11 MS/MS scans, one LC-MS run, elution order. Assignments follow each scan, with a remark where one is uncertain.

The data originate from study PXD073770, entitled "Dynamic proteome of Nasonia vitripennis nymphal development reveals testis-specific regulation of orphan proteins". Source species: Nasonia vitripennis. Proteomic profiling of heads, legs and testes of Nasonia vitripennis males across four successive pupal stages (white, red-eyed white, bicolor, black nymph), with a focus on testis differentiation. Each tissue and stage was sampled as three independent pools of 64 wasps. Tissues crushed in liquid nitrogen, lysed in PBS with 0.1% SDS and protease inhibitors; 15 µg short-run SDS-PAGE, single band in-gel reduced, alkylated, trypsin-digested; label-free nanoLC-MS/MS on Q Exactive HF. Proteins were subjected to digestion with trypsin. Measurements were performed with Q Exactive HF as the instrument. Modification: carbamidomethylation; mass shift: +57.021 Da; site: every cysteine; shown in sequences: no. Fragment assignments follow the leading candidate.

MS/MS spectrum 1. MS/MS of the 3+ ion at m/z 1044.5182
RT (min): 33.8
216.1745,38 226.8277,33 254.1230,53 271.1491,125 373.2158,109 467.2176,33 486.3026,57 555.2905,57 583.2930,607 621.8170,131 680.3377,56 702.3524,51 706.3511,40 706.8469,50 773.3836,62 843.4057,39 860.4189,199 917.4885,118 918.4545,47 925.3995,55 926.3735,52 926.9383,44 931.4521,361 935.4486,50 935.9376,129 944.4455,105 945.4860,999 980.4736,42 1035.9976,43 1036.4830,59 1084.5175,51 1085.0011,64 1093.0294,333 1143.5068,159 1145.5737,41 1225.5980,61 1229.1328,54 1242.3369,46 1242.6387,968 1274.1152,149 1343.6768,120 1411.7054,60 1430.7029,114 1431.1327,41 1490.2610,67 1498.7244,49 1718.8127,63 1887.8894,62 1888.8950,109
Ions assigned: {"y3": 373.22, "y6": 702.35, "y7": 773.38, "y8": 860.42, "y9": 931.45, "y11": 1145.57, "y12": 1242.64, "y12++": 621.82, "y13": 1343.68, "y14": 1430.70, "y17": 1718.81, "y22++": 1093.03, "y25++": 1225.60, "y26++": 1274.12, "b2": 271.15, "b5": 583.29, "b6": 680.34, "b9": 945.49, "b14": 1411.71, "b14++": 706.35, "b15": 1498.72, "b19": 1887.89, "b19++": 944.45, "y8-NH3": 843.41, "y14-H2O++": 706.85, "y21-NH3++": 1036.00, "y22-NH3++": 1084.52, "b2-NH3": 254.12, "b19-H2O++": 935.45, "b19-NH3++": 935.94, "a9": 917.49, "PPSNA internal": 467.22, "b19 isotope": 1888.90}
Sequence: NRPSQPPPAPPSNASSNSTPTIASANNTPTR selected as M+2, near certain

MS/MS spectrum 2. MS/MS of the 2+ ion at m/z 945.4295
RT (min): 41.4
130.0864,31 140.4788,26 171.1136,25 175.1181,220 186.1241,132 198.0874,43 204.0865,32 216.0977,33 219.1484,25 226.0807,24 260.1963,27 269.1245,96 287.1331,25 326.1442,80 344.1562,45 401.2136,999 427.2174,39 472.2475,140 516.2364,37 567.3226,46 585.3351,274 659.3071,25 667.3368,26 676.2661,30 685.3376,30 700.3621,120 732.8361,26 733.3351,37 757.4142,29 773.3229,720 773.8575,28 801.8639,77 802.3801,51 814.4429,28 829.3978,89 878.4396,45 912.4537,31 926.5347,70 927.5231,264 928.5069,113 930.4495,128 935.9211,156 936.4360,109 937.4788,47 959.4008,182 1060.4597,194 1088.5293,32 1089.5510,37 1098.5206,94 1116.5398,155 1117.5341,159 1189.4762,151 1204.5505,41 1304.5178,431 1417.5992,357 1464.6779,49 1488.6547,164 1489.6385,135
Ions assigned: {"y1": 175.12, "y3": 401.21, "y4": 516.24, "y5": 676.27, "y6": 773.32, "y7": 959.40, "y8": 1060.46, "y9": 1189.48, "y10": 1304.52, "y11": 1417.60, "y13++": 801.86, "b3": 216.10, "b4": 287.13, "b5": 344.16, "b6": 472.25, "b7": 585.34, "b8": 700.36, "b9": 829.40, "b10": 930.45, "b11": 1116.54, "b14": 1488.65, "b3-H2O": 198.09, "b4-H2O": 269.12, "b5-H2O": 326.14, "b7-H2O": 567.32, "b11-H2O": 1098.52, "a11": 1088.53, "parent-H2O++": 935.92, "GK internal": 186.12, "b11 isotope": 1117.53}
Sequence: AGSAGKIDETWPCDPER selected as M+1, near certain

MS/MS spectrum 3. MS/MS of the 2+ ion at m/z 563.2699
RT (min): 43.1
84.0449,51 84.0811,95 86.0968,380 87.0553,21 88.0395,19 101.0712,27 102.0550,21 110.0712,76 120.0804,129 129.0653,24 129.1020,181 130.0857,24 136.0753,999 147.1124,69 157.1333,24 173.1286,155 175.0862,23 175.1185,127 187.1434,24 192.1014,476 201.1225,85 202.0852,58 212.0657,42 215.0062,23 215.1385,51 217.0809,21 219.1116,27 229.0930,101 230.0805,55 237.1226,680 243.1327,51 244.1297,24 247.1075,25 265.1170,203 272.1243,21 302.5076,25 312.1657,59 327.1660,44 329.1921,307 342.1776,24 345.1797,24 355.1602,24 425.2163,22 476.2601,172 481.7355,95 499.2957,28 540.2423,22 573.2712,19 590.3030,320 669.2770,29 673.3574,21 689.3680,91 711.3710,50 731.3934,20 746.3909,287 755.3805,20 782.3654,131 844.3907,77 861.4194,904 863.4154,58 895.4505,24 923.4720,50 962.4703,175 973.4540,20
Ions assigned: {"y1": 175.12, "y3": 425.22, "y4": 540.24, "y5": 669.28, "y6": 782.37, "y7": 895.45, "b2": 229.09, "b3": 342.18, "b2-NH3": 212.07, "a1": 87.06, "imm E-H2O": 84.04, "imm L/I": 86.10, "imm D": 88.04, "imm E": 102.06, "imm Y": 136.08}
Sequence: NNILEDSYR selected as M+2, toss-up / NN(+0.98)ILEDSYR selected as M+1, long shot
Either deamidation, or the instrument picked a heavier isotope.

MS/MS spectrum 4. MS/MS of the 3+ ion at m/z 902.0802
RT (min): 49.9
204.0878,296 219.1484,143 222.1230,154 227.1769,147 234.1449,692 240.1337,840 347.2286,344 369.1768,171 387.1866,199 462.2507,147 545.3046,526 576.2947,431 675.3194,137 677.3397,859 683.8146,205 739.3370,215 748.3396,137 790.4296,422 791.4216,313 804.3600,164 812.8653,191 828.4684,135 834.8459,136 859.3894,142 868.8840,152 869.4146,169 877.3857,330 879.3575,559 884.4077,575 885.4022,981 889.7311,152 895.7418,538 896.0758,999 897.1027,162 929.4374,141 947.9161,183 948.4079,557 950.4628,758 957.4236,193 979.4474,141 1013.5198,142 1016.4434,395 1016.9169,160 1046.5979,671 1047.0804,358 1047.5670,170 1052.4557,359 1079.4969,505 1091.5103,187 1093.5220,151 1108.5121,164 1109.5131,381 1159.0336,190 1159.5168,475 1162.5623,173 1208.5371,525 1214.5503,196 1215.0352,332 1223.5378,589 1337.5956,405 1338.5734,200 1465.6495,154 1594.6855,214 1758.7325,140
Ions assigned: {"y2": 234.14, "y3": 347.23, "y4": 462.25, "y5": 576.29, "y6": 677.34, "y7": 790.43, "y8": 950.46, "y9": 1079.50, "y10": 1208.54, "y11": 1337.60, "y12": 1465.65, "y13": 1594.69, "y15++": 947.92, "y16++": 1016.44, "y18++": 1108.51, "y19++": 1159.03, "y20++": 1223.54, "b3": 387.19, "b11++": 683.81, "b12++": 748.34, "b13++": 812.87, "b14++": 877.39, "y20-H2O++": 1214.55, "y20-NH3++": 1215.04, "b2-H2O": 240.13, "b3-H2O": 369.18, "b8-NH3": 929.44, "b9-H2O": 1091.51, "b11-NH3++": 675.32, "b12-H2O++": 739.34, "b13-NH3++": 804.36, "b14-NH3++": 868.88, "b15-H2O++": 948.41, "parent-H2O+++": 895.74, "parent-NH3+++": 896.08}
Sequence: EKETLAHHYEQEEECLTNDLSK selected as M+1, near certain

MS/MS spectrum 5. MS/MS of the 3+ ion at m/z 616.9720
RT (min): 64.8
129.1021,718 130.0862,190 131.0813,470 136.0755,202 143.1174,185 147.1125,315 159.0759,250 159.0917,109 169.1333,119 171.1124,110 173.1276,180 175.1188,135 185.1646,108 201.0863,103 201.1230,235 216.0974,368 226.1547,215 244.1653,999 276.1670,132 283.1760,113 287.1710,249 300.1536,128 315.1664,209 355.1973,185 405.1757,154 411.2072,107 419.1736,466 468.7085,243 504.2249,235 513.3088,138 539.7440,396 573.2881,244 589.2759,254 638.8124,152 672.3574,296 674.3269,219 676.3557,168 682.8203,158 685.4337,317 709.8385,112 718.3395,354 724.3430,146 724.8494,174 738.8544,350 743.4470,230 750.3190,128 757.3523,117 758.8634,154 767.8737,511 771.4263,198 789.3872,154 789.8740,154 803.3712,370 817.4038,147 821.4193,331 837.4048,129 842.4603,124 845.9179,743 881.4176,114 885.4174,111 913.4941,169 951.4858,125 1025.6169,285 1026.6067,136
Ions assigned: {"y1": 147.11, "y2": 244.17, "y5": 573.29, "y6": 672.36, "y7": 771.43, "y8": 842.46, "y9": 913.49, "y13++": 682.82, "y14++": 718.34, "y15++": 767.87, "y16++": 817.40, "y17++": 845.92, "b2": 159.08, "b3": 216.10, "b4": 315.17, "y1-H2O": 129.10, "y1-NH3": 130.09, "y2-H2O": 226.15, "y3-H2O": 355.20, "y15-H2O++": 758.86, "y17-NH3++": 837.40, "a2": 131.08, "a4": 287.17, "VA-CO internal": 143.12, "VA internal": 171.11, "AE internal": 201.09, "VAE internal": 300.15}
Sequence: SAGVVAGQEVAAVVAEEPK with a calcium ion in place of two protons (+37.947 Da); the site is not settled, very likely

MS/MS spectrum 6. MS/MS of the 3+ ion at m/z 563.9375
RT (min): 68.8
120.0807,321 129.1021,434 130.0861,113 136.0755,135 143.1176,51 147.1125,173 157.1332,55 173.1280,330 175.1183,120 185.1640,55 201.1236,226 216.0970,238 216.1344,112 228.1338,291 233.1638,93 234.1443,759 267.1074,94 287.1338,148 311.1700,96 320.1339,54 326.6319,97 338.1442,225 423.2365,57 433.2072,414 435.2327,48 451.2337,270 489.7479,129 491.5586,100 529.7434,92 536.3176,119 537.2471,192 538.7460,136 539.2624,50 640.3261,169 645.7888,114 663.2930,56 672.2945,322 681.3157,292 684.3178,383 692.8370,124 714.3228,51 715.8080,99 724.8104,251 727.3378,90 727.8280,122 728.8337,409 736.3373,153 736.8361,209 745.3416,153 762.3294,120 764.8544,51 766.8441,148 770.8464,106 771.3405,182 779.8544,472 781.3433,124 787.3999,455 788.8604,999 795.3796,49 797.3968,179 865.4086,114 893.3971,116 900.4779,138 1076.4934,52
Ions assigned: no ion series assigned
Sequence: unknown

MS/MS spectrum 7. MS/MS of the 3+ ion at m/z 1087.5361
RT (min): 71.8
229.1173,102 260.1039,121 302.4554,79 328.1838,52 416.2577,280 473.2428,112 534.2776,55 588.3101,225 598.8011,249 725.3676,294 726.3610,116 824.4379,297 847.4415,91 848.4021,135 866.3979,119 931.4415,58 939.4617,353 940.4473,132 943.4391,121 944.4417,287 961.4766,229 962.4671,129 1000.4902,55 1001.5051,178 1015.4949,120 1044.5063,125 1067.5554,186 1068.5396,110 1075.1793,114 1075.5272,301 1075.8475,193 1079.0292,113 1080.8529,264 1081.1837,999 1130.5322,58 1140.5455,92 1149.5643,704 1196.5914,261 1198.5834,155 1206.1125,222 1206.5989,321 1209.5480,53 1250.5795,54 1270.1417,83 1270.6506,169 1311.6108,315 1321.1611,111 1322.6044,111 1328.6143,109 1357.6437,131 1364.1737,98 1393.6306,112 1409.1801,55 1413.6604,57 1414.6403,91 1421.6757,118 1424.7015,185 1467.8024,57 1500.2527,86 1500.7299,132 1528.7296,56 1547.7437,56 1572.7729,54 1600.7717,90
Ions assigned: {"y3": 416.26, "y5": 588.31, "y6": 725.37, "y7": 824.44, "y8": 939.46, "y9": 1067.56, "y9++": 534.28, "y10": 1196.59, "y10++": 598.80, "y11": 1311.61, "y12": 1424.70, "y14++": 866.40, "y17++": 1044.51, "y19++": 1149.56, "y20++": 1206.11, "y21++": 1270.14, "y23++": 1364.17, "y26++": 1500.25, "b2": 260.10, "b8": 848.40, "b9": 961.48, "y19-H2O++": 1140.55, "b9-NH3": 944.44, "b21-NH3++": 1209.55, "b25-NH3++": 1413.66, "parent-H2O+++": 1080.85, "parent-NH3+++": 1081.18, "ID internal": 229.12, "y21++ isotope": 1270.65}
Sequence: QMSANSTKLPINIECFIDEKDVHGDLQR selected as M+2, very likely / QMSAN(+0.98)STKLPINIECFIDEKDVHGDLQR selected as M+1, long shot
Either deamidation, or the instrument picked a heavier isotope.

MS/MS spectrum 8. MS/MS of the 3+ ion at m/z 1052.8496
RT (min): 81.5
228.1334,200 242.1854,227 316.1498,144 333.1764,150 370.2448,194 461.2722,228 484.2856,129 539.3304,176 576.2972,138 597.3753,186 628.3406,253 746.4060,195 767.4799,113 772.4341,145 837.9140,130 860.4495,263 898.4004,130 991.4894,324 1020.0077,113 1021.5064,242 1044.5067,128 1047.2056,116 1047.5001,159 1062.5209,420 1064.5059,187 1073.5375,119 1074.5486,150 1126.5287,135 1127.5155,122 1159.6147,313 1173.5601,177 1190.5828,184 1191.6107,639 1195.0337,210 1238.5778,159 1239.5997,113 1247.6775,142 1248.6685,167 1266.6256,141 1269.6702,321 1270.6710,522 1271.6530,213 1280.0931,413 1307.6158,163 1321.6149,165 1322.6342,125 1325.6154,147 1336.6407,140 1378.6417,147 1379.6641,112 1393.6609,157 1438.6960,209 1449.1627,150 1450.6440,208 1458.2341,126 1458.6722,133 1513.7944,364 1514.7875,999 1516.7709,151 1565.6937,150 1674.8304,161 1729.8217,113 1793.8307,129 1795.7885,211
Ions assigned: {"y3": 333.18, "y4": 461.27, "y5": 576.30, "y7": 746.41, "y8": 860.45, "y9": 991.49, "y10": 1062.52, "y11": 1190.58, "y12": 1321.61, "y13": 1450.64, "y14": 1565.69, "y16": 1795.79, "y16++": 898.40, "y21++": 1195.03, "y23++": 1280.09, "y24++": 1336.64, "y25++": 1393.66, "b2": 242.19, "b3": 370.24, "b4": 484.29, "b5": 597.38, "b7": 767.48, "b11": 1247.68, "b18++": 1047.50, "y3-NH3": 316.15, "y10-H2O": 1044.51, "y11-NH3": 1173.56, "y26-NH3++": 1449.16, "b10-NH3": 1159.61, "NI internal": 228.13}
Sequence: IKQNIGIFDFALTEDEMQAMNGLDKGEK selected as M+1, near certain

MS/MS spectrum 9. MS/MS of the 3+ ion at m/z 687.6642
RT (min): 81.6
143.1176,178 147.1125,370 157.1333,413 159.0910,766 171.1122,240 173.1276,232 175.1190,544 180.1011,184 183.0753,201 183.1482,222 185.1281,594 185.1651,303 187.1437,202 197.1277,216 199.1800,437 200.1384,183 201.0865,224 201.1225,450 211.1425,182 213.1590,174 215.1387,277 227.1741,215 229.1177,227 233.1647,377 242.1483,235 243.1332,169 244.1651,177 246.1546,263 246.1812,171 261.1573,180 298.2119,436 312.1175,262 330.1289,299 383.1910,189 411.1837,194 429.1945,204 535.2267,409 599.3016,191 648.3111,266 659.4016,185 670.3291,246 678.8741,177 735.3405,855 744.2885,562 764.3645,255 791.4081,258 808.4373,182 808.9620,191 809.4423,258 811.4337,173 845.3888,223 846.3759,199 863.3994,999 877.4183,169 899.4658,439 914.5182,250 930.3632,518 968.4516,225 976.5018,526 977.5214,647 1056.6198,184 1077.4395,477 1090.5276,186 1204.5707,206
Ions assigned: {"y1": 175.12, "y2": 246.15, "y4": 535.23, "y5": 648.31, "y6": 735.34, "y7": 863.40, "y9": 1090.53, "y10": 1204.57, "b2": 201.09, "b3": 330.13, "b4": 429.19, "b6": 599.30, "y7-H2O": 845.39, "y7-NH3": 846.38, "b2-H2O": 183.08, "b3-H2O": 312.12, "b4-H2O": 411.18, "VAA internal": 242.15, "imm W": 159.09}
Sequence: EAEVVAAWNNLQSLCEAR selected as M+1, very likely / EAEVVAAWN(+0.98)NLQSLCEAR, long shot
Either deamidation, or the instrument picked a heavier isotope.

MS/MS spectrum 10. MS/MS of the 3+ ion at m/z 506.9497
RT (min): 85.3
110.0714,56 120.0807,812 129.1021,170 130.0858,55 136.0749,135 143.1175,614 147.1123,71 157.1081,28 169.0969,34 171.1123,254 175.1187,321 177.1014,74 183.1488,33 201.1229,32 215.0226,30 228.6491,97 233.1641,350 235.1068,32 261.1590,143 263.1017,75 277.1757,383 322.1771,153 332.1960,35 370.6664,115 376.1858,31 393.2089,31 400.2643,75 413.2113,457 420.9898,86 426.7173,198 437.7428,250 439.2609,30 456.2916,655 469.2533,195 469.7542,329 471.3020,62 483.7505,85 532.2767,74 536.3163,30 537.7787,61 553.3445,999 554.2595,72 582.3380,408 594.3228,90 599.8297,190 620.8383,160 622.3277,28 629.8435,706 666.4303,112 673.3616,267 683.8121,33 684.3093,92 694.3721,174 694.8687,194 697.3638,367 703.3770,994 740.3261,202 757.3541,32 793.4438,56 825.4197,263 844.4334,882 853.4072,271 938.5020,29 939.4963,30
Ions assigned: {"y1": 175.12, "y4": 456.29, "y4++": 228.65, "y5": 553.34, "y5++": 277.18, "y6": 666.43, "y10++": 537.78, "y11++": 594.32, "y12++": 629.84, "y13++": 703.38, "y13+++": 469.25, "b2": 261.16, "b3": 332.20, "b7": 740.33, "b8": 853.41, "y1-H2O": 157.11, "y4-NH3": 439.26, "y5-NH3": 536.32, "y12-H2O++": 620.84, "y13-H2O++": 694.37, "y13-NH3++": 694.87, "a2": 233.16, "a8": 825.42, "GI-CO internal": 143.12, "GI internal": 171.11, "imm F": 120.08}
Sequence: IFALAEGILPPIAR with a calcium ion in place of two protons (+37.947 Da) (unlocalised), very likely

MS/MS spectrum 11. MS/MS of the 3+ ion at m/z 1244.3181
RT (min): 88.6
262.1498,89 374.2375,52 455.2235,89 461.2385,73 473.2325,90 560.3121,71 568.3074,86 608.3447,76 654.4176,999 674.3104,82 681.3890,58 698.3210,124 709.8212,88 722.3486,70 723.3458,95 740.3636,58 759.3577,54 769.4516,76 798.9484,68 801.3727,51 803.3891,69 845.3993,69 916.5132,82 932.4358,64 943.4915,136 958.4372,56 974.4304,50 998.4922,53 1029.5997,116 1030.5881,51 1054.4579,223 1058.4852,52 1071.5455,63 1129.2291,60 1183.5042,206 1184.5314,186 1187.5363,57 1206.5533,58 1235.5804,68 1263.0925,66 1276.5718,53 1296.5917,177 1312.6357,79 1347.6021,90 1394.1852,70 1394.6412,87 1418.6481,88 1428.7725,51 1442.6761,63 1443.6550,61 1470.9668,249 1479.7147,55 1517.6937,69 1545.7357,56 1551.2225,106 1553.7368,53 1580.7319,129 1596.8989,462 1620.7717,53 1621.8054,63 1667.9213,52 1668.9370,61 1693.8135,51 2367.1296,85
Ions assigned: {"y6": 654.42, "y7": 769.45, "y8": 916.51, "y9": 1029.60, "y15": 1596.90, "y15++": 798.95, "y16": 1667.92, "b4": 461.24, "b5": 560.31, "b7": 803.39, "b8": 932.44, "b12": 1276.57, "b13": 1347.60, "b14": 1418.65, "b15": 1517.69, "b10-H2O": 1058.49, "b11-H2O": 1187.54, "PASAQ internal": 455.22, "PASAQI internal": 568.31, "y16 isotope": 1668.94}
Sequence: AFIEVNEEGSEAAAVTELEAAPASAQIIFDPPTLVK selected as M+3, very likely